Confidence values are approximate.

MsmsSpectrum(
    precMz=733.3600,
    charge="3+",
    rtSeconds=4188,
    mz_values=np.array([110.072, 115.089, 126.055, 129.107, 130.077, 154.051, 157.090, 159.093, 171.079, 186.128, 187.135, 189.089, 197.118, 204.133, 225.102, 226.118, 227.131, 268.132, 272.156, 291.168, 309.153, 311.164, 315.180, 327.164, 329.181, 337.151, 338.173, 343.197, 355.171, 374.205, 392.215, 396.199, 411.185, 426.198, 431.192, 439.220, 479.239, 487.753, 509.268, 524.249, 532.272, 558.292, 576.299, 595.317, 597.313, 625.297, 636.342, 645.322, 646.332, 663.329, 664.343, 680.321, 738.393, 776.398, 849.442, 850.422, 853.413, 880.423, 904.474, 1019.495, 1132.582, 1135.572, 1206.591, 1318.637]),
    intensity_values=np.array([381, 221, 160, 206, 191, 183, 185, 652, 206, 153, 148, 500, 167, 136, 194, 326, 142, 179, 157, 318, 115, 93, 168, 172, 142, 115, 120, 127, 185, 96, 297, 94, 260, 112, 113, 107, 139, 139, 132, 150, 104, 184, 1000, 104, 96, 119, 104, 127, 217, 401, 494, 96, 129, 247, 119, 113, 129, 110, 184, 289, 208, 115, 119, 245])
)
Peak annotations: 204.133 = y2 +GK | 291.168 = y3 +S | 392.215 = y4 +T | 479.239 = y5 +S | 576.299 = y6 +P | 663.329 = y7 +S | 904.474 = y10 +GAI | 1019.495 = y11 +D | 1132.582 = y12 +I | 880.423 = b8 | 374.205 = y4-H2O | 558.292 = y6-H2O | 645.322 = y7-H2O | 189.089 = a2 | 309.153 = internal-PQT-H2O | 327.164 = internal-PQT | 329.181 = internal-GAIS | 343.197 = internal-QTI | 664.343 = internal-PQTISH | 110.072 = immonium H | 159.093 = immonium W
Peptide matches: {"SEPQTISHWIDGAISPSTSGK": "almost certain"}
Modified residues: none
Monoisotopic mass: 2197.0651 Da
Precursor mass error: -3.2 ppm
Explained intensity: 48%
Cleavages seen: 10 of 20
Protein match: methylmalonate-semialdehyde dehydrogenase (CoA acylating) (Cgl0160, Q8NTZ1)
Residues: 2-22
Organism: Corynebacterium glutamicum
Measured neutral mass: 2197.058 Da

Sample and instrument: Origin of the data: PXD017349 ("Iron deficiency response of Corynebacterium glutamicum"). Sample: Corynebacterium glutamicum ATCC 13032. Sample details: strain: ATCC 13032; genotype: wild type; material: cells; medium: glucose minimal medium; time: late exponential phase; treatment: regular iron; dose: 36 µM iron. The protease here was trypsin. The mass spectrometer used for acquisition was TripleTOF 6600.